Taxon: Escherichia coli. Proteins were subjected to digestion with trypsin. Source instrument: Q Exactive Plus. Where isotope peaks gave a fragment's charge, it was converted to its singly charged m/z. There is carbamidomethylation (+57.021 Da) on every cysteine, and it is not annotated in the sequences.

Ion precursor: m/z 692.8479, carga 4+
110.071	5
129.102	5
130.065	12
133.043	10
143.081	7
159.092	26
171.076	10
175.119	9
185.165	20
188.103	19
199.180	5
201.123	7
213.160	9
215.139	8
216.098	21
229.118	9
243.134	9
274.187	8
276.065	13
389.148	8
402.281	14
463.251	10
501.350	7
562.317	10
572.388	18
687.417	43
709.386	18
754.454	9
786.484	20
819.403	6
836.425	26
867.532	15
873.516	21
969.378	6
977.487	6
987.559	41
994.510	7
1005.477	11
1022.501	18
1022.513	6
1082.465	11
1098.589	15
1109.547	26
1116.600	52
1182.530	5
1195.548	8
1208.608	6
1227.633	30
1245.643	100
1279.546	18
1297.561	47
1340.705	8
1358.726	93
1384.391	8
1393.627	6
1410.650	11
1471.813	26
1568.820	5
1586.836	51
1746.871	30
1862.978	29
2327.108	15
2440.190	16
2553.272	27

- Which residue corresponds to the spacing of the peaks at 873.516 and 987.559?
  That is a gap of 114.043, so it matches asparagine (N) (residue mass 114.043).

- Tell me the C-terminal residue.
  Arginine (R)

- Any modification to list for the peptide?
  The answer is no.

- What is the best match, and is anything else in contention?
  NTLLHEQWCDLLEENSVDAVKVR
Posterior probability: 0.99

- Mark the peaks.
  y1 175.12 | y2 274.19 | y3 402.28 | y4 501.35 | y5 572.39 | y6 687.42 | y7 786.48 | y8 873.52 | y9 987.56 | y10 1116.60 | y11 1245.64 | y12 1358.73 | y13 1471.81 | y14 1586.84 | y15 1746.87 | y19 2327.11 | y20 2440.19 | y21 2553.27 | b2 216.10 | b7 836.43 | b8 1022.50 | b9 1182.53 | b10 1297.56 | b11 1410.65 | y10-H2O 1098.59 | y11-H2O 1227.63 | y12-H2O 1340.71 | y14-H2O 1568.82 | b7-NH3 819.40 | b8-NH3 1005.48 | b10-H2O 1279.55 | b11-NH3 1393.63 | a2 188.10 | a8 994.51 | int(DL-CO) 201.12 | int(TL) 215.14 | int(DL) 229.12 | int(LE) 243.13 | int(CD) 276.07 | int(CDL) 389.15 | H immonium 110.07 | C(cam) immonium 133.04 | W immonium 159.09

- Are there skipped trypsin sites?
  1, on the C-terminal side of K21.

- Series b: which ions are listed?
  b2, b7, b8, b9, b10 and b11.

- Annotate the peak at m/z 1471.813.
  What appears at m/z 1471.813 is y13, namely the last 13 residues (LLEENSVDAVKVR), charge 1+.

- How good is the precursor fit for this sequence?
  m/z (calc) = 692.8473; error = +0.9 ppm.